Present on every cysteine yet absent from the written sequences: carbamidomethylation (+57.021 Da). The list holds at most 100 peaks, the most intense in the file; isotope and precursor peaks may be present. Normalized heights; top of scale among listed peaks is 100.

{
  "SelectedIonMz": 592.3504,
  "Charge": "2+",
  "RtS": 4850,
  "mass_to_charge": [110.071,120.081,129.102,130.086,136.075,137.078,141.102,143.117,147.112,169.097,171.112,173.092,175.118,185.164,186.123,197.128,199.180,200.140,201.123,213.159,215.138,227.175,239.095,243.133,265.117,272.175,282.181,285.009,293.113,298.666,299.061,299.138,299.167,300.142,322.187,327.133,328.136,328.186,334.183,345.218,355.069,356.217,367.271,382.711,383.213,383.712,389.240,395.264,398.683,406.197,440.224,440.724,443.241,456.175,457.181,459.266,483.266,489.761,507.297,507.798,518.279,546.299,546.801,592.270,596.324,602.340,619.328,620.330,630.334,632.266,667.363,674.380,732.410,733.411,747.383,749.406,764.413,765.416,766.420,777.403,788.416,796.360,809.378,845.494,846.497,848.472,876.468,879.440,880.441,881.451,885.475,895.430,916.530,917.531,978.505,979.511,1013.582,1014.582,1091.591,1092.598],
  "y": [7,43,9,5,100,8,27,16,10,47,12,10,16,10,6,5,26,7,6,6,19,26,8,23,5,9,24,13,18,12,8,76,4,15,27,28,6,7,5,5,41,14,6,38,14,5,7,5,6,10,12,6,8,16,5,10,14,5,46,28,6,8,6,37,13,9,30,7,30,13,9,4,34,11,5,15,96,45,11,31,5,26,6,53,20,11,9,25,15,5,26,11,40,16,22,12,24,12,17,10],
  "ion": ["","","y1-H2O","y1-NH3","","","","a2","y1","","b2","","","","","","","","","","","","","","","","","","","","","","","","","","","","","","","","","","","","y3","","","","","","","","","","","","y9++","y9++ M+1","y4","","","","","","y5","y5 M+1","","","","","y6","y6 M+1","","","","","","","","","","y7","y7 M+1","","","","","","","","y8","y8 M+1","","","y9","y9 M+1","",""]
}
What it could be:
- VAPALITELEK (firm, 99%)
Formula: C54H94N12O17
Calculated mass: 1182.6860 Da
Precursor error: +0.2 ppm
Explained intensity: 22%
Bond coverage: 8 of 10
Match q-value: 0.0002
Residues whose order the peaks leave open: V1-A2, L9-E10
Probable second peptide in the scan: YYEIILVDPAHNAVR/3 at m/z 591.65, with y1 = 175.12 | b2 = 327.13 | b3 = 456.18 | y4 = 459.27 | y5 = 596.32 | y6 = 667.36 | y7 = 764.41 | y8 = 879.44 | y9 = 978.51 | y10 = 1091.59

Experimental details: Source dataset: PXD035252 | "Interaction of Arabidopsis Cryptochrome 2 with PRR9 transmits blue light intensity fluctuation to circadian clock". The sample was sourced from Arabidopsis thaliana. Experimental condition: genotype: PRR9:PRR9-GFP transgenic; material: seedlings; treatment: blue light 40 µmol m-2 s-1; time: 5 h blue light from ZT0 (ZT5); medium: MS medium with 3% sucrose; extract: GFP-Trap immunoprecipitation of PRR9-GFP, on-bead trypsin digest. Digest: trypsin. For these measurements the instrument was Orbitrap Fusion Lumos and fragmentation was done by HCD.